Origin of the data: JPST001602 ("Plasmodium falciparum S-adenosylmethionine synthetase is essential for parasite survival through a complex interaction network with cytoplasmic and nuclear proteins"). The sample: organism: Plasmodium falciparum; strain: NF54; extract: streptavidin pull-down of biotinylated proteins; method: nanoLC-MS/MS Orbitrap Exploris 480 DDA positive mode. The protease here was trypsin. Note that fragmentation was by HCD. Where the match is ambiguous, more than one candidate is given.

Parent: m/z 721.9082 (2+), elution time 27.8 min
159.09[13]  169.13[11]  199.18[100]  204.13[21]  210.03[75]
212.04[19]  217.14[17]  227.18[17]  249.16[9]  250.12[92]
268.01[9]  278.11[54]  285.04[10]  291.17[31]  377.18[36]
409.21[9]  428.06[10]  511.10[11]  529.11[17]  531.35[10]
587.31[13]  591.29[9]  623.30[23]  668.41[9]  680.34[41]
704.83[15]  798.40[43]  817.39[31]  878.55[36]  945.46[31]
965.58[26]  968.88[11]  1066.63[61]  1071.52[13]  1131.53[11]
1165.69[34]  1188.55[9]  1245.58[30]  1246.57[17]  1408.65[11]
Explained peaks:
m/z 531.35: y5
m/z 668.41: y6
m/z 878.55: y8
m/z 965.58: y9
m/z 1066.63: y10
m/z 1165.69: y11
m/z 278.11: b2
m/z 377.18: b3
m/z 250.12: a2
Putative IDs:
* NYVTSPLHASLIK	99%
Mods: none | Mass error: +6.2 ppm | Intensity explained: 34% | Backbone bonds with an ion: 6 of 12 | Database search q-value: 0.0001 | Observed mass: 1441.802 Da | Order taken from the database: N1-Y2, P6-L7, A9-K13